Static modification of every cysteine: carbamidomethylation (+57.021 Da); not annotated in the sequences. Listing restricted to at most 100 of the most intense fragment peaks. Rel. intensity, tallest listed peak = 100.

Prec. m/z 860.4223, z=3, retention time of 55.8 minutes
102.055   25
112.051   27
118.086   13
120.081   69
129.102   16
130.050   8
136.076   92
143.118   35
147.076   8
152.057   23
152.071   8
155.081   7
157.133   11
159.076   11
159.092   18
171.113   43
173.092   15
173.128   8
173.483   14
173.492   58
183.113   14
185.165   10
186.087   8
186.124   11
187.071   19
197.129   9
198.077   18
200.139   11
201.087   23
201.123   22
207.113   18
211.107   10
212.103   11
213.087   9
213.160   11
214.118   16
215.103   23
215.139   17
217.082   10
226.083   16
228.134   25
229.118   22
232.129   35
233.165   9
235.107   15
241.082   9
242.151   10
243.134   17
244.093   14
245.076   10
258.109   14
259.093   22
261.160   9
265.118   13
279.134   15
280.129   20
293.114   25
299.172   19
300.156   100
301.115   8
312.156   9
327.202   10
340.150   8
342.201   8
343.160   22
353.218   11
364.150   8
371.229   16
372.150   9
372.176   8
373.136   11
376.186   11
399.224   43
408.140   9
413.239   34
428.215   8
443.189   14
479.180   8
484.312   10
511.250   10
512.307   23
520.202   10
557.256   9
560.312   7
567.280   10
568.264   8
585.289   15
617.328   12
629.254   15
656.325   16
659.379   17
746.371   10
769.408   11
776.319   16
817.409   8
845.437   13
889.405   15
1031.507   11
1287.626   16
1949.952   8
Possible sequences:
1. VAEVLFDAADANAIEEVNLAYENV (probable)
Modified residues: none | Monoisotopic mass: 2578.2439 Da | Precursor mass error: +0.5 ppm | Explained intensity: 45% | Protein: Cytoplasmic dynein 1 heavy chain 1 (DYNC1H1, Q14204) | Protein's organism: Homo sapiens | Observed mass: 2578.245 Da | Order not shown by the fragments: V1-A2, D7-A8, A9-D10, A11-A13, I14-E22
Assigned peaks:
| m/z | ion |
|---|---|
| 102.055 | immonium E |
| 118.086 | y1+ |
| 120.081 | immonium F |
| 136.076 | immonium Y |
| 143.118 | a2+ |
| 171.113 | b2+ |
| 214.118 | y2-H2O+ |
| 215.103 | y2-NH3+ |
| 232.129 | y2+ |
| 258.109 | internal DAA |
| 299.172 | internal NAI |
| 300.156 | b3+ |
| 301.115 | internal DAN |
| 327.202 | internal VNL |
| 342.201 | internal EVL |
| 343.160 | y3-H2O+ |
| 364.150 | internal AYE |
| 371.229 | a4+ |
| 372.150 | internal ADAN |
| 372.176 | internal IEE |
| 373.136 | internal DAAD |
| 376.186 | internal LFD |
| 399.224 | b4+ |
| 413.239 | internal AEVL |
| 428.215 | internal NAIE |
| 484.312 | a5+ |
| 512.307 | b5+ |
| 659.379 | b6+ |
| 845.437 | b8+ |
| 1031.507 | b10+ |
| 1287.626 | b13+ |

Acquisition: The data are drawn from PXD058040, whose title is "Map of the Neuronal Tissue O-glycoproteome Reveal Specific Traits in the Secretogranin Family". organism=Homo sapiens. Recorded for this sample: strain: SH-SY5Y; material: conditioned culture medium (secretome); genotype: wild type; medium: serum-free RPMI. Cleavage enzyme: trypsin. Acquisition: HCD on Orbitrap Fusion.